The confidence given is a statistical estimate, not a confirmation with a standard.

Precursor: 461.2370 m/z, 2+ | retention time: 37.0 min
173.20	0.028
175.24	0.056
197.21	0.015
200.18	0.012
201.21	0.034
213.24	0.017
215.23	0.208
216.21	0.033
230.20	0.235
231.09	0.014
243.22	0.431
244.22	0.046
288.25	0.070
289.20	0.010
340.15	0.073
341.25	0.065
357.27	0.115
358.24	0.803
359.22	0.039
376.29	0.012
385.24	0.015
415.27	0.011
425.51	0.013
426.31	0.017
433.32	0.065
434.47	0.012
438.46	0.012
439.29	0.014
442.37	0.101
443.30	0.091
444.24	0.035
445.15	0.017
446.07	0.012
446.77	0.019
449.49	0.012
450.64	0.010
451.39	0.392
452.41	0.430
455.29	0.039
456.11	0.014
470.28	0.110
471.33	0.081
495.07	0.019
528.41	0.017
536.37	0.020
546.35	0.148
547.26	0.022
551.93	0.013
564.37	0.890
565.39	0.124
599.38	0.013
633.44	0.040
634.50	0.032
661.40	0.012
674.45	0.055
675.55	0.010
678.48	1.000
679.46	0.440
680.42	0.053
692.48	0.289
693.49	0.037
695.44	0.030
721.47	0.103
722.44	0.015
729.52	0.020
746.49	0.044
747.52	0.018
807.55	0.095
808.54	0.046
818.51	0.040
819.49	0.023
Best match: SISYIQPN, probability 99%
Mods: none
Formula: C41H64N10O14
Theoretical neutral mass: 920.4603 Da
Mass error: -1.0 ppm
Bonds covered: 5 of 7
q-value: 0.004
Source protein: Myeloid-associated differentiation marker (Myadm, O35682)
Observed mass: 920.459 Da
Specificity: one end was not made by the enzyme
Ion assignments:
a2	173.20
b2	201.21
y2	230.20
b3	288.25
y3-18	340.15
y3	358.24
y3 13C	359.22
b4-18	433.32
b4-18 13C	434.47
b4	451.39
precursor-18^2	452.41
y4	471.33
b5-18	546.35
b5-18 13C	547.26
b5	564.37
b5 13C	565.39
b6-18	674.45
b6-18 13C	675.55
b6	692.48
b6 13C	693.49
y6	721.47
y6 13C	722.44

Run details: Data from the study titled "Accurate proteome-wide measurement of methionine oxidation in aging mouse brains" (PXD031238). organism=Mus musculus. Conditions of this sample: strain: C57BL/6; material: brain cortex. The enzyme used for digestion was trypsin. The measurements used Orbitrap Fusion Lumos as the mass spectrometer and CID for fragmentation. Fragment tolerance: 0.5 m/z.